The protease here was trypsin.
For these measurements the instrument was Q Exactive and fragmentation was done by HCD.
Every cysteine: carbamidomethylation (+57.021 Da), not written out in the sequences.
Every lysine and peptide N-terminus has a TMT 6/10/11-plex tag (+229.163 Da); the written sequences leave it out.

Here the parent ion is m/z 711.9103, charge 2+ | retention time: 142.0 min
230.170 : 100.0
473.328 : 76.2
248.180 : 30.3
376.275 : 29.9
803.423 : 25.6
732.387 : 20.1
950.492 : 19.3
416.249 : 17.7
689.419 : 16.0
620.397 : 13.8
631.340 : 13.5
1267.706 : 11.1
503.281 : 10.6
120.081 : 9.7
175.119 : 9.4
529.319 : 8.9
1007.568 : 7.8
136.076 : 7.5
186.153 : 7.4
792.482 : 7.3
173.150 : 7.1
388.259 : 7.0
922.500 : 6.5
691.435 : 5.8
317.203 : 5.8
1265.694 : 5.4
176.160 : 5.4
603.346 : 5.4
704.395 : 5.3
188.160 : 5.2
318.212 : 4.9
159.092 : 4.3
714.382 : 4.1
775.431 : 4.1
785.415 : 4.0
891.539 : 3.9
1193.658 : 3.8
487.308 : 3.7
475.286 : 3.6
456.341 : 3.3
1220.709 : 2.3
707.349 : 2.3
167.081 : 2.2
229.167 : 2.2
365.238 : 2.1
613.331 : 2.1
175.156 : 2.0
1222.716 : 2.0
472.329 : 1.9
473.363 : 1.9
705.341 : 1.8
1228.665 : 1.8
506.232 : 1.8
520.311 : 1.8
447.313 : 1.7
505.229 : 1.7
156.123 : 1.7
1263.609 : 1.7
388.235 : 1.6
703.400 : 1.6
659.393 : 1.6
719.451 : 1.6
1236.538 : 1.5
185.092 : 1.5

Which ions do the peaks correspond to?
376.275 [y1 +K] | 473.328 [y2 +P] | 620.397 [y3 +F] | 691.435 [y4 +A] | 792.482 [y5 +T] | 1007.568 [y7 +SQ] | 416.249 [b1 +W] | 503.281 [b2 +S] | 631.340 [b3 +Q] | 732.387 [b4 +T] | 803.423 [b5 +A] | 950.492 [b6 +F] | 388.235 [y5-NH3^2] | 613.331 [b3-H2O] | 714.382 [b4-H2O] | 785.415 [b5-H2O] | 475.286 [a2] | 603.346 [a3] | 704.395 [a4] | 775.431 [a5] | 922.500 [a6] | 703.400 [p-NH3^2] | 120.081 [imm(F)] | 159.092 [imm(W)] | 230.170 [intact tag]

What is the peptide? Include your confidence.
{"WSQTAFPK": "99%"}